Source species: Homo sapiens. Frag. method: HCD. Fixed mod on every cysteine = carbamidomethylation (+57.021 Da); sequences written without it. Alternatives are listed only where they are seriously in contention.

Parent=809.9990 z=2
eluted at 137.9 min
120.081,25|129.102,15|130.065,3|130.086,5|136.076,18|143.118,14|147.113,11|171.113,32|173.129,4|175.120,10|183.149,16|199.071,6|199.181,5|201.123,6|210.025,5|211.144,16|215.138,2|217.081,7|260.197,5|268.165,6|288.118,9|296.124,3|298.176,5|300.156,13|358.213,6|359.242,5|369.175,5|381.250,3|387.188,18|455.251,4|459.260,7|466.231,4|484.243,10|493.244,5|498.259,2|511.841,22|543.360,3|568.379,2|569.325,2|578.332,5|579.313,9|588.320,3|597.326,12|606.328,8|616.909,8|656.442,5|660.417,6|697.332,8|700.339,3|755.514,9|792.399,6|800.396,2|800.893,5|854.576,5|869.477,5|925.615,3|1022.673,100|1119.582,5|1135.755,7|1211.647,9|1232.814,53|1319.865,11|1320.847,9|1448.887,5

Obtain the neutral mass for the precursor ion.
From (m/z − 1.00728) × 2 we get 1617.983 Da.

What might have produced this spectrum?
* VAESPLPAVVLAILAR, 0.99

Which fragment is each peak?
143.118 is a2, 171.113 is b2, 175.120 is y1, 183.149 is int PL-CO, 199.071 is int ES-H2O, 211.144 is int PL, 217.081 is int ES, 268.165 is int PAV, 288.118 is int AES, 298.176 is int SPL, 300.156 is b3, 359.242 is y3, 369.175 is b4-H2O, 381.250 is int LPAV, 387.188 is b4, 466.231 is b5-H2O, 484.243 is b5, 511.841 is y10++, 543.360 is y5, 568.379 is y11++, 579.313 is b6-H2O, 597.326 is b6, 616.909 is y12++, 656.442 is y6, 660.417 is y13++, 755.514 is y7, 854.576 is y8, 925.615 is y9, 1022.673 is y10, 1135.755 is y11, 1232.814 is y12, 1319.865 is y13, 1448.887 is y14

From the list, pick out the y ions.
y1, y3, y5, y6, y7, y8, y9, y10, y11, y12, y13 and y14.

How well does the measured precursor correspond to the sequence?
With a calculated m/z of 809.9982, the error comes to +1.0 ppm.